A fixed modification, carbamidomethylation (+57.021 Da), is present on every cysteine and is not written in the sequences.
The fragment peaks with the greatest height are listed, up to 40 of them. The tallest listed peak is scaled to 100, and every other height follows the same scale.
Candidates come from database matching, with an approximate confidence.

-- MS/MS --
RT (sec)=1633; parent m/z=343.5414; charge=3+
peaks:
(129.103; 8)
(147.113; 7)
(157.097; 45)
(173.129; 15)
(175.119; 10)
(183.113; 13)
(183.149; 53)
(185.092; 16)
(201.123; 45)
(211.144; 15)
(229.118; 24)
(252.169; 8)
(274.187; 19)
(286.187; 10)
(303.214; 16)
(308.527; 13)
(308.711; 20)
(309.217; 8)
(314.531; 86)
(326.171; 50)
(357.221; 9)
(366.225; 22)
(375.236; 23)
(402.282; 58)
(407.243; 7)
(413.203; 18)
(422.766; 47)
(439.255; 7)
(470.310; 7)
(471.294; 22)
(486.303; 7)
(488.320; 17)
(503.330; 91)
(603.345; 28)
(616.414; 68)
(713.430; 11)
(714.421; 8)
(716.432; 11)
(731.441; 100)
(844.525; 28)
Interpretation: SPLDLTVRK
Match confidence: 0.99
Alternatives: none found
Modifications: none | Mass error: -0.2 ppm | Share of listed intensity explained: 87% | Taxon: Homo sapiens | Stretches of unproven order: none
Annotation:
mz,ion
129.103,y1-H2O+
147.113,y1+
157.097,a2+
173.129,internal TV-CO
183.113,internal TV-H2O
183.149,internal PL-CO
185.092,b2+
201.123,internal TV
211.144,internal PL
229.118,internal LD
252.169,y4++
286.187,y2-NH3+
303.214,y2+
308.711,y5++
314.531,y8+++
326.171,internal PLD
357.221,y6-H2O++
366.225,y6++
402.282,y3+
413.203,b4+
422.766,y7++
439.255,internal PLDL
470.310,internal LTVR
471.294,y8++
486.303,y4-NH3+
503.330,y4+
616.414,y5+
713.430,y6-H2O+
714.421,y6-NH3+
731.441,y6+
844.525,y7+

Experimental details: Material from Homo sapiens was analysed. Fragmented using HCD.